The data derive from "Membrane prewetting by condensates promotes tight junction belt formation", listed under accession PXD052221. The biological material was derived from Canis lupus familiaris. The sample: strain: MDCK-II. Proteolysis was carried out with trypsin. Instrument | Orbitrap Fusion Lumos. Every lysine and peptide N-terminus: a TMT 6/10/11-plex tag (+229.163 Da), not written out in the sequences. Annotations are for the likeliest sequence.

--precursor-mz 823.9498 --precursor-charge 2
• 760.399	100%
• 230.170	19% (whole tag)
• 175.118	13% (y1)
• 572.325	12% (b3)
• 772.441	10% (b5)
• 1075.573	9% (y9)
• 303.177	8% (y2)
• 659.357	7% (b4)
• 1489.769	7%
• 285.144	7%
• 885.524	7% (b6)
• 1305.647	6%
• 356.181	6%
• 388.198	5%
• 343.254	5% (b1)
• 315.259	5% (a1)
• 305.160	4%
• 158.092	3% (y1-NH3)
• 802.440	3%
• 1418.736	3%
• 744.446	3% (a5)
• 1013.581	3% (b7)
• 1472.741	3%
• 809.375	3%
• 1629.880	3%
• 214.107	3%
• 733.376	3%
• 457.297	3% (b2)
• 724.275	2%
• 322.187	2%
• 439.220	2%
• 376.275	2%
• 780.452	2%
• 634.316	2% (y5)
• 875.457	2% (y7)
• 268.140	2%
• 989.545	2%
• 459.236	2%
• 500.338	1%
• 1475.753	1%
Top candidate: LNDSILQTTEQR
Probability correct: 0.99
PTMs: only the fixed ones
Monoisotopic mass: 1645.8838 Da
Error: +0.8 ppm
Explained intensity: 39%
Bond coverage: 9 of 11
Measured neutral mass: 1645.885 Da
Order taken from the database: T8-E10